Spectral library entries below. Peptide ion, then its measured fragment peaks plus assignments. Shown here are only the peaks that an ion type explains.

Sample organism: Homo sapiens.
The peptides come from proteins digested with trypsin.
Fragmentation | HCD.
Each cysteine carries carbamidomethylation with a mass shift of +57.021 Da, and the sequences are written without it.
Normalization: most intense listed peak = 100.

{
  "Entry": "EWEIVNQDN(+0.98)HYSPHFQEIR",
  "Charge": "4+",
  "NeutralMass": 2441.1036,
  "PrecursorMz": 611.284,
  "peaks": [
  {"mz": 102.055, "intensity": 68, "ann": "a1"},
  {"mz": 110.072, "intensity": 40, "ann": "Imm-H"},
  {"mz": 120.081, "intensity": 56, "ann": "Imm-F"},
  {"mz": 136.076, "intensity": 26, "ann": "Imm-Y"},
  {"mz": 159.092, "intensity": 23, "ann": "Imm-W"},
  {"mz": 175.119, "intensity": 68, "ann": "y1"},
  {"mz": 288.134, "intensity": 53, "ann": "a2"},
  {"mz": 288.203, "intensity": 61, "ann": "y2"},
  {"mz": 298.119, "intensity": 100, "ann": "b2-H2O"},
  {"mz": 316.129, "intensity": 26, "ann": "b2"},
  {"mz": 427.161, "intensity": 61, "ann": "b3-H2O"},
  {"mz": 463.745, "intensity": 24, "ann": "y7^2+"},
  {"mz": 545.304, "intensity": 22, "ann": "y4"},
  {"mz": 584.257, "intensity": 20, "ann": "b14^3+"},
  {"mz": 584.589, "intensity": 30, "ann": "b14^3+ iso1"},
  {"mz": 595.936, "intensity": 38, "ann": "y14^3+"},
  {"mz": 628.960, "intensity": 25, "ann": "y15^3+"},
  {"mz": 657.323, "intensity": 48, "ann": "b5"},
  {"mz": 692.373, "intensity": 37, "ann": "y5"},
  {"mz": 714.836, "intensity": 26, "ann": "y11^2+"},
  {"mz": 827.868, "intensity": 24, "ann": "y13-NH3^2+"},
  {"mz": 893.402, "intensity": 45, "ann": "y14^2+"},
  {"mz": 926.486, "intensity": 40, "ann": "y7"},
  {"mz": 942.936, "intensity": 20, "ann": "y15^2+"},
  {"mz": 1013.518, "intensity": 30, "ann": "y8"},
  {"mz": 1176.581, "intensity": 22, "ann": "y9"}
]
}
Estimated probability: 85%
Alternative assignments: EWEIVN(+0.98)QDNHYSPHFQEIR (confidence 10%)